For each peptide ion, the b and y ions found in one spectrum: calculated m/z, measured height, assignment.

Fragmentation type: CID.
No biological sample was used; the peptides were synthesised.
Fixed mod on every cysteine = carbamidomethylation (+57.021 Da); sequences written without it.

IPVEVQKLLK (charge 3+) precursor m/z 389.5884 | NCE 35
527.337 <100> = y9++
478.811 <14> = y8++
211.144 <1> = b2
364.755 <1> = y6++
857.545 <1> = y7
429.276 <1> = y7++
439.255 <1> = b4
728.503 <1> = y6
373.281 <1> = y3
510.826 <1> = b9++
907.561 <1> = b8
501.376 <1> = y4
454.284 <1> = b8++
147.113 <1> = y1
629.434 <1> = y5
260.197 <1> = y2
666.382 <1> = b6
538.324 <1> = b5
794.477 <1> = b7
310.213 <1> = b3
397.742 <1> = b7++
956.614 <1> = y8
315.221 <1> = y5++
187.144 <1> = y3++

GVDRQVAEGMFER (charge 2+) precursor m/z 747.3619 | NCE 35
718.851 <100> = y12++
611.803 <75> = y10++
639.292 <42> = y5
855.432 <30> = b8
726.389 <28> = b7
1319.605 <20> = b12
839.372 <18> = y7
1066.499 <15> = y9
1043.494 <12> = b10
938.440 <10> = y8
655.352 <10> = b6
428.220 <9> = b8++
428.225 <9> = b4
669.317 <8> = y11++
582.270 <7> = y4
768.334 <7> = y6
1190.562 <6> = b11
595.785 <5> = b11++
660.306 <5> = b12++
912.453 <5> = b9
272.124 <4> = b3
1337.627 <4> = y11
469.724 <4> = y8++
522.251 <4> = b10++
556.284 <3> = b5
451.230 <3> = y3
456.730 <3> = b9++
304.162 <3> = y2
533.753 <1> = y9++
420.189 <1> = y7++
1222.600 <1> = y10
384.671 <1> = y6++
328.180 <1> = b6++

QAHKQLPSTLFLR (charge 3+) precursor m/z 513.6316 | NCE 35
496.270 <100> = b9++
417.248 <48> = y7++
833.488 <38> = y7
670.396 <29> = y11++
435.271 <23> = y3
601.866 <16> = y10++
353.703 <15> = b6++
649.403 <14> = y5
736.435 <14> = y6
706.399 <14> = b6
548.355 <13> = y4
473.790 <10> = y8++
288.203 <9> = y2
337.162 <6> = b3
552.812 <5> = b10++
465.257 <5> = b4
593.315 <5> = b5
175.119 <4> = y1
445.746 <4> = b8++
537.819 <3> = y9++
402.230 <3> = b7++
682.888 <2> = b12++
626.346 <2> = b11++
946.572 <2> = y8
274.681 <2> = y4++
325.205 <2> = y5++
233.132 <1> = b4++
200.103 <1> = b2
297.161 <1> = b5++
803.452 <1> = b7
1074.631 <1> = y9
169.085 <1> = b3++
218.139 <1> = y3++
890.484 <1> = b8
991.532 <1> = b9

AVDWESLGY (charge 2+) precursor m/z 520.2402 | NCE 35
439.219 <100> = y4
601.262 <43> = b5
182.081 <18> = y1
568.261 <17> = y5
858.399 <15> = b8
801.378 <13> = b7
472.219 <10> = b4
239.103 <8> = y2
688.294 <6> = b6
352.187 <5> = y3
286.140 <3> = b3
754.341 <3> = y6
171.113 <1> = b2
869.368 <1> = y7

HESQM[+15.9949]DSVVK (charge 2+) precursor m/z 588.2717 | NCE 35
909.435 <100> = y8
432.282 <49> = y4
744.262 <44> = b6
267.109 <38> = b2
547.309 <38> = y5
1029.431 <36> = b9
1038.477 <32> = y9
930.362 <22> = b8
246.181 <10> = y2
416.151 <7> = b7++
515.219 <6> = b9++
831.294 <6> = b7
822.403 <6> = y7
354.141 <4> = b3
345.250 <3> = y3
629.235 <3> = b5
694.344 <3> = y6
519.742 <2> = y9++
411.705 <2> = y7++
465.685 <2> = b8++
482.199 <1> = b4
372.634 <1> = b6++
455.221 <1> = y8++
315.121 <1> = b5++
274.158 <1> = y5++

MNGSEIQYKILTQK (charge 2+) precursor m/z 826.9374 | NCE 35
1021.604 <100> = y8
704.396 <90> = y12++
893.545 <85> = y7
1134.688 <83> = y9
1277.656 <62> = b11
730.482 <61> = y6
761.417 <55> = y13++
1164.572 <53> = b10
602.387 <51> = y5
376.219 <46> = y3
489.303 <42> = y4
1378.703 <23> = b12
675.885 <21> = y11++
1263.731 <21> = y10
1407.784 <20> = y12
632.271 <20> = b6
632.369 <20> = y10++
923.393 <20> = b8
1051.488 <18> = b9
753.885 <15> = b13++
760.329 <14> = b7
567.848 <11> = y9++
1506.762 <10> = b13
519.187 <9> = b5
1350.763 <9> = y11
275.171 <7> = y2
689.855 <5> = b12++
303.112 <5> = b3
390.144 <4> = b4
582.790 <4> = b10++
246.091 <3> = b2
1521.827 <3> = y13
639.332 <3> = b11++
511.306 <2> = y8++
447.276 <1> = y7++
526.247 <1> = b9++